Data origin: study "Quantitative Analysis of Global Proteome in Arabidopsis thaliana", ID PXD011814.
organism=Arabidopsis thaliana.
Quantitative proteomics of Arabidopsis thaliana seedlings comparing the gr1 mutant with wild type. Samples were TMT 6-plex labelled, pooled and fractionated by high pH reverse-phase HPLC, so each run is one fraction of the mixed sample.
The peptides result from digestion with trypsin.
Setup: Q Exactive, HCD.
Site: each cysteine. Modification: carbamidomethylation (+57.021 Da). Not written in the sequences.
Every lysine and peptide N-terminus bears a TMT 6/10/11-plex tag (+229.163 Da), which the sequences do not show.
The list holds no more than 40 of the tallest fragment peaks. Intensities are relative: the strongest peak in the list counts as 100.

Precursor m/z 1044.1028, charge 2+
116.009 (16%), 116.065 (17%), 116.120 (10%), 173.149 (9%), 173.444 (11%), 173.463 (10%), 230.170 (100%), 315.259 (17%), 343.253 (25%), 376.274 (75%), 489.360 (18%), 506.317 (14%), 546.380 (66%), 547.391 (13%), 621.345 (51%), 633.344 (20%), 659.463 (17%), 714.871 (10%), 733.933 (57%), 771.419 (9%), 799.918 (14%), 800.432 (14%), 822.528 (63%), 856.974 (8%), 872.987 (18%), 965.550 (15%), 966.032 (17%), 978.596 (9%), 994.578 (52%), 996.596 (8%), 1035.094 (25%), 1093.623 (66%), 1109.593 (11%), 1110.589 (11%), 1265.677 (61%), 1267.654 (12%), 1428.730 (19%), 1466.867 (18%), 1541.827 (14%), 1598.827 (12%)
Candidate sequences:
#1 IYDKDGDYIGIK, probability 99%
Modified residues: only the fixed ones | Theoretical neutral mass: 2086.1919 Da | Intensity explained: 84% | Bond coverage: 10 of 11 | From protein: PLAT domain-containing protein 1 (PLAT1, O65660) | Organism: Arabidopsis thaliana | Precursor neutral mass: 2086.191 Da | Residues the ladder does not order: G6-D7
Explained peaks:
116.009 (16%) = ?, 116.065 (17%) = ?, 116.120 (10%) = ?, 173.149 (9%) = ?, 173.444 (11%) = ?, 173.463 (10%) = ?, 230.170 (100%) = cleaved tag, 315.259 (17%) = a1, 343.253 (25%) = b1, 376.274 (75%) = y1, 489.360 (18%) = y2, 506.317 (14%) = b2, 546.380 (66%) = y3, 547.391 (13%) = ?, 621.345 (51%) = b3, 633.344 (20%) = b7++, 659.463 (17%) = y4, 714.871 (10%) = b8++, 733.933 (57%) = y9++, 771.419 (9%) = b9++, 799.918 (14%) = b10++, 800.432 (14%) = ?, 822.528 (63%) = y5, 856.974 (8%) = ?, 872.987 (18%) = y11++, 965.550 (15%) = ?, 966.032 (17%) = ?, 978.596 (9%) = b4, 994.578 (52%) = y7, 996.596 (8%) = ?, 1035.094 (25%) = precursor-H2O++, 1093.623 (66%) = b5, 1109.593 (11%) = y8, 1110.589 (11%) = y8 M+1, 1265.677 (61%) = b7, 1267.654 (12%) = ?, 1428.730 (19%) = b8, 1466.867 (18%) = y9, 1541.827 (14%) = b9, 1598.827 (12%) = b10